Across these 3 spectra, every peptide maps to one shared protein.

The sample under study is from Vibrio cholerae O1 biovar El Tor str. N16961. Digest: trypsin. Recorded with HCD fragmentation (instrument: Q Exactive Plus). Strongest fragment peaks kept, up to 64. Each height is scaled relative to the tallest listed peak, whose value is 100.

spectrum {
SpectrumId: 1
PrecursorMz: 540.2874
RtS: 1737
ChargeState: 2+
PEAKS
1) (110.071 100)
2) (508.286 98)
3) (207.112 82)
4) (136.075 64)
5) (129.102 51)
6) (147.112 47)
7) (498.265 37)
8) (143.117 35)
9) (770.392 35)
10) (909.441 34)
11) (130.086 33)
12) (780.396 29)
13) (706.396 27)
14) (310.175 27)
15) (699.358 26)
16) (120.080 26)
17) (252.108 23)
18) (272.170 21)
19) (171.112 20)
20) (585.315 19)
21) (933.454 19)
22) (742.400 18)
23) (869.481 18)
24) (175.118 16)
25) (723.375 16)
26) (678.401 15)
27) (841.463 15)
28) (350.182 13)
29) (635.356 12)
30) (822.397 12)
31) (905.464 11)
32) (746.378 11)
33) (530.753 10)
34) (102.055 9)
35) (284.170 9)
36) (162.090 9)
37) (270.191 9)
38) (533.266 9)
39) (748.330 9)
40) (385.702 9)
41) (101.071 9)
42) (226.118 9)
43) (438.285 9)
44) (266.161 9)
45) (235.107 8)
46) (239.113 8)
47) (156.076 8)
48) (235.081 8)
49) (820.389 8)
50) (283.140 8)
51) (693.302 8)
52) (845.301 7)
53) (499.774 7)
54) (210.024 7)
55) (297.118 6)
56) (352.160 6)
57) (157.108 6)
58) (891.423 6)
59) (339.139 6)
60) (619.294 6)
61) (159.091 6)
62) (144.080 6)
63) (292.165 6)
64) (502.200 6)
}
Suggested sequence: RLPAM[+15.9949]NAYK
Certainty: high, 99%
Peaks accounted for: y(1)-H2O at 129.10; y(1)-NH3 at 130.09; Y immonium at 136.08; y(1) at 147.11; b(2) at 270.19; y(2)-H2O at 292.17; y(2) at 310.18; b(6)++ at 350.18; b(7)++ at 385.70; b(4) at 438.29; prec-CH4SO++ at 508.29; b(5) at 585.32; b(6)-CH4SO at 635.36; b(6) at 699.36; b(7)-CH4SO at 706.40; a(7) at 742.40; y(7)-CH4SO at 746.38; b(7) at 770.39; a(8) at 905.46; b(8) at 933.45

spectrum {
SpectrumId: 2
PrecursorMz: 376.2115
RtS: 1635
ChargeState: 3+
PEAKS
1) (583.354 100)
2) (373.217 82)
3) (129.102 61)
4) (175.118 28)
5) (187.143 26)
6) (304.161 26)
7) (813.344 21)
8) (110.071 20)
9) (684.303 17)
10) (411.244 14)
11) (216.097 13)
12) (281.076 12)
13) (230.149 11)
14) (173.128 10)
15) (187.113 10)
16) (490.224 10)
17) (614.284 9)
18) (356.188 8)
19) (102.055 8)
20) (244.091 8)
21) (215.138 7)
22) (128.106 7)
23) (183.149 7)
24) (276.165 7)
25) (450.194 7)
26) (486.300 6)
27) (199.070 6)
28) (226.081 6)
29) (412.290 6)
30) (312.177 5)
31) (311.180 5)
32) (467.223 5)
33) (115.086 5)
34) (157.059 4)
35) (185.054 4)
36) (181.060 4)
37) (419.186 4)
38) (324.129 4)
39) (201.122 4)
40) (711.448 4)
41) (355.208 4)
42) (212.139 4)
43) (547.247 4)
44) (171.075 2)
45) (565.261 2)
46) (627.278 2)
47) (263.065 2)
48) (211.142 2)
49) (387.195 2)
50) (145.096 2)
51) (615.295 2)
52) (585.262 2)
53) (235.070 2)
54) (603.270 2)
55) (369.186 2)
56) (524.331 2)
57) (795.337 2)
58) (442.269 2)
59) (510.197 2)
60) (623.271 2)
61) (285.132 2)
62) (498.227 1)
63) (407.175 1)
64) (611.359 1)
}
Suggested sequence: NEATKPLPTR
Certainty: high, 99%
Peaks accounted for: E immonium at 102.06; y(1) at 175.12; int(PL-CO) at 183.15; y(3)++ at 187.11; int(PL) at 211.14; int(TK-H2O) at 212.14; a(2) at 216.10; b(2)-H2O at 226.08; int(TK) at 230.15; b(2) at 244.09; y(2) at 276.17; y(3)-H2O at 355.21; y(3)-NH3 at 356.19; y(3) at 373.22; y(8)++ at 442.27; y(4) at 486.30; y(5) at 583.35; y(6) at 711.45

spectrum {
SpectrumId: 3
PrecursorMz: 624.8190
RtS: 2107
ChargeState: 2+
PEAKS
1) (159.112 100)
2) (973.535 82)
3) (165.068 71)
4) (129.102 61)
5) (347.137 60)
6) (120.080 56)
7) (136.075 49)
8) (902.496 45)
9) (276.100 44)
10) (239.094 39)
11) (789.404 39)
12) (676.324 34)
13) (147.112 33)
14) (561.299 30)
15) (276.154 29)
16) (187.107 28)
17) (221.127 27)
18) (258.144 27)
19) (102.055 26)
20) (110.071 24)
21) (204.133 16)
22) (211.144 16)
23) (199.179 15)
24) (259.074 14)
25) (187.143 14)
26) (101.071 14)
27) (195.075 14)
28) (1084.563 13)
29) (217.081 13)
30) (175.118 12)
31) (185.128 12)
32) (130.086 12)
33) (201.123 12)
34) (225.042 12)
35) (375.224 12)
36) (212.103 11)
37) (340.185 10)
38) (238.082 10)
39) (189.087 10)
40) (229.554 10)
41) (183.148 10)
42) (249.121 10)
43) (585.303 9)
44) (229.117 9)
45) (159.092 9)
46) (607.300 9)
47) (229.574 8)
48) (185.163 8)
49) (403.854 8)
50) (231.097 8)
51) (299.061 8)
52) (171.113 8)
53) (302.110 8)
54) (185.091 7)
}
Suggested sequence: M[+15.9949]QALLDWVEK
Certainty: high, 99%
Peaks accounted for: Q immonium at 101.07; E immonium at 102.06; y(1)-H2O at 129.10; y(1)-NH3 at 130.09; y(1) at 147.11; W immonium at 159.09; b(2)-CH4SO at 212.10; y(2)-H2O at 258.14; b(2)-NH3 at 259.07; b(2) at 276.10; y(2) at 276.15; b(3) at 347.14; y(3) at 375.22; y(4) at 561.30; y(5) at 676.32; y(6) at 789.40; y(7) at 902.50; y(8) at 973.54; y(9)-NH3 at 1084.56

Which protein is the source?
Cytochrome b (VC_0574, Q9KUE7).

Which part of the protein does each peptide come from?
MQALLDWVEK (1-10), RLPAMNAYK (11-19), NEATKPLPTR (408-417).

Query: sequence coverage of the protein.
The peptides include 29 of the 421 residues of the protein (7%).